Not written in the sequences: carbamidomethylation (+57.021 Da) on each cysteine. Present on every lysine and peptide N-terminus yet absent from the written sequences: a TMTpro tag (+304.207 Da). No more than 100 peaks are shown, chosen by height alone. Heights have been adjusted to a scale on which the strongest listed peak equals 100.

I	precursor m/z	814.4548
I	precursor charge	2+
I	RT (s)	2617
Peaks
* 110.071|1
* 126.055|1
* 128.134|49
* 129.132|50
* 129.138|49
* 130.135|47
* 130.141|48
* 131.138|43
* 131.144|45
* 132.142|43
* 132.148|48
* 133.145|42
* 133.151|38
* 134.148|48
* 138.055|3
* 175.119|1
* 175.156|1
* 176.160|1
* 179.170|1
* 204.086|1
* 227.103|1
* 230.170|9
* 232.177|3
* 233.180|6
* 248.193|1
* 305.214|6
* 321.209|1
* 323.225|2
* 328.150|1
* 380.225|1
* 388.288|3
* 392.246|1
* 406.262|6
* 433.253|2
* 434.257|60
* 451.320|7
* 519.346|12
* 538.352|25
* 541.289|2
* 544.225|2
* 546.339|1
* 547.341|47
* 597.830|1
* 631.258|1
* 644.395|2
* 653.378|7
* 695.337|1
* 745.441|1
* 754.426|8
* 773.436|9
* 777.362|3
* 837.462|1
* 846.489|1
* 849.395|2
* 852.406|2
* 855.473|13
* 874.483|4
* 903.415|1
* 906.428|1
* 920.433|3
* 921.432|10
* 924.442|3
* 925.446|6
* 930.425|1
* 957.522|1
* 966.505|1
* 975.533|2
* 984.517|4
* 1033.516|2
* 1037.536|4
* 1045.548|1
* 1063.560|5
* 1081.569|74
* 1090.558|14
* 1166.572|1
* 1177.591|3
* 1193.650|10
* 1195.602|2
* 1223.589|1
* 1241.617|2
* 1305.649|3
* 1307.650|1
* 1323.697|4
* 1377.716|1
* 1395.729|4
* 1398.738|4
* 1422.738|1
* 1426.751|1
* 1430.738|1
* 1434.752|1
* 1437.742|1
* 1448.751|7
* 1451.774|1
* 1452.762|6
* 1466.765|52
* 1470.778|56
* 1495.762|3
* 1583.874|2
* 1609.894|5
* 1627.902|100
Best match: EIPETTDSK - 99%
Modified residues: only the fixed ones
Formula: C58[13C]14H120N12[15N]4O25
Calculated mass: 1626.8962 Da
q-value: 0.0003
From protein: 17S U2 SnRNP complex component HTATSF1 (Htatsf1, A6KSQ2)
Residues: 104-112
Species: Rattus norvegicus
Precursor neutral mass: 1626.895 Da
Residues the ladder does not order: none
Labelled peaks: 128.134 (reporter), 129.132 (reporter), 129.138 (reporter), 130.135 (reporter), 130.141 (reporter), 131.138 (reporter), 131.144 (reporter), 132.142 (reporter), 132.148 (reporter), 133.145 (reporter), 133.151 (reporter), 134.148 (reporter), 227.103 (internal-PE), 305.214 (tag ion), 328.150 (internal-PET), 406.262 (a1+), 434.257 (b1+), 451.320 (y1+), 519.346 (a2+), 538.352 (y2+), 541.289 (y7++), 544.225 (internal-PETTD), 547.341 (b2+), 597.830 (y8++), 631.258 (internal-PETTDS), 644.395 (b3+), 653.378 (y3+), 745.441 (a4+), 754.426 (y4+), 773.436 (b4+), 837.462 (y5-H2O+), 846.489 (a5+), 855.473 (y5+), 874.483 (b5+), 957.522 (b6-H2O+), 966.505 (y6-H2O+), 975.533 (b6+), 984.517 (y6+), 1063.560 (y7-H2O+), 1081.569 (y7+), 1090.558 (b7+), 1177.591 (b8+), 1627.902 (parent+)

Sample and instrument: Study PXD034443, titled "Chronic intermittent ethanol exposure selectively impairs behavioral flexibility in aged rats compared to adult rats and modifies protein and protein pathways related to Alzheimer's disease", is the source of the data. The biological source of the sample is Rattus norvegicus. Experimental condition: material: hippocampus; time: aged (70 weeks old at start); tmt mix: ethanol gavage and water gavage rats; fraction: 15. The protein sample was treated with trypsin for digestion. Run on Q Exactive HF.